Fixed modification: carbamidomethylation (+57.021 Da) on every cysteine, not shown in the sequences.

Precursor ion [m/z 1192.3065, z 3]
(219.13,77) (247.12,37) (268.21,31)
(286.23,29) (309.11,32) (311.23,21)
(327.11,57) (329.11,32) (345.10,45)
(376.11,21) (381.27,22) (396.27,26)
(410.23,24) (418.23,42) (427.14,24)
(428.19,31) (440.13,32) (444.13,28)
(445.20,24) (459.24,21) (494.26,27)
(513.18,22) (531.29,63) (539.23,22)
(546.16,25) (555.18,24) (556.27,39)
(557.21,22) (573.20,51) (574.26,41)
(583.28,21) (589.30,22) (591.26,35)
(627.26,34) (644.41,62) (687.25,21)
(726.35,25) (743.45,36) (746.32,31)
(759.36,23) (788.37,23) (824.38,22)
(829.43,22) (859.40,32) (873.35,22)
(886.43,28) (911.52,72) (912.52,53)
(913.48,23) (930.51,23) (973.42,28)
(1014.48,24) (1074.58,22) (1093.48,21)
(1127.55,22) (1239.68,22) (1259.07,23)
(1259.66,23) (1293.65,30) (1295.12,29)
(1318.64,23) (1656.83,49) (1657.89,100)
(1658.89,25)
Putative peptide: FVENTIDAVAAAQTIFNLPIKDEYPAVLLAEAK, good
PTMs: none | Theoretical neutral mass: 3573.8971 Da | Error: +0.2 ppm | Bond coverage: 13 of 32 | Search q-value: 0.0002 | Protein: Succinyl-CoA synthetase (ADP-forming) beta subunit (Tery_2750, Q110Z1) | Position in protein: 59-91 | Species: Trichodesmium erythraeum | Measured neutral mass: 3573.898 Da | Residues the ladder does not order: F1-V2, N4-T5, I6-D7, A8-V9, A10-L18, P19-K21, D22-E23, P25-A26, A30-K33
Interpreted peaks: a2+ 219.13 | b2+ 247.12 | b3+ 376.11 | b7++ 410.23 | y4+ 418.23 | y5-H2O+ 513.18 | y5+ 531.29 | b5+ 591.26 | y6+ 644.41 | b6-NH3+ 687.25 | y7-NH3+ 726.35 | y7+ 743.45 | y15++ 829.43 | b8-NH3+ 873.35 | y9+ 911.52 | y9+ iso1 912.52 | y10+ 1074.58 | y24++ 1293.65 | y12+ 1318.64 | y15+ 1656.83

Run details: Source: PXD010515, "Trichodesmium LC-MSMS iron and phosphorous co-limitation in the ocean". Sample species: Trichodesmium erythraeum IMS101. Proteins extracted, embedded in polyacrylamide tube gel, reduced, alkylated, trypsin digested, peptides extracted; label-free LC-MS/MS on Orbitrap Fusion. The sample: strain: IMS101. For digestion, trypsin was used. The measurements were made on Orbitrap Fusion. Expect fragment mass errors of up to 0.5 m/z.